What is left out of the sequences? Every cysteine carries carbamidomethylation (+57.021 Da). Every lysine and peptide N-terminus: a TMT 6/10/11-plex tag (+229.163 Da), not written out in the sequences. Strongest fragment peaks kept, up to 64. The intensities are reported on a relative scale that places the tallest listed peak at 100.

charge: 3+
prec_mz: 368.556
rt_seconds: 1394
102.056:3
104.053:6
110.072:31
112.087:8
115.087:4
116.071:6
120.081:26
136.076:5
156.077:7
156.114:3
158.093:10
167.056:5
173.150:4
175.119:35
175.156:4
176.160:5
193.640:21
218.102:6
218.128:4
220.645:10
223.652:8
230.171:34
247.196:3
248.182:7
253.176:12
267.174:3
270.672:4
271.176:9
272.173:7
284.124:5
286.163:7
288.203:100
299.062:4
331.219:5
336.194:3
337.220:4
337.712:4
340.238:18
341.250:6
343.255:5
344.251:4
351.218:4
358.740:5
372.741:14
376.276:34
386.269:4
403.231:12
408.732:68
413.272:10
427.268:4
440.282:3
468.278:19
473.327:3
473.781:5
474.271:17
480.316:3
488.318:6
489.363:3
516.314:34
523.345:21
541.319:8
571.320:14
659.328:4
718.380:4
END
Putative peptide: RFPADLR
Certainty: 99%
Alternatives: none in contention
Mods: only the fixed ones
Elemental formula: C47[13C]4H83N14[15N]O12
Cleavages seen: 6 of 6
Source protein: Unconventional myosin-XVIIIa (Myo18a, D3ZFD0)
Taxon: Rattus norvegicus
Peak annotations: imm. R-NH3 (112.087), imm. F (120.081), y(1)-NH3 (158.093), y(1) (175.119), b(1)^2 (193.640), tag ion (230.171), b(2)^2 (267.174), y(2)-NH3 (271.176), internal PAD (284.124), y(5)^2 (286.163), y(2) (288.203), b(4)^2 (351.218), b(1) (386.269), y(3) (403.231), b(5)^2 (408.732), y(4) (474.271), b(2)-NH3 (516.314), y(5) (571.320)

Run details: organism=Rattus norvegicus. The proteins had been digested by trypsin. The instrument in this experiment was Q Exactive HF; ions were fragmented by HCD.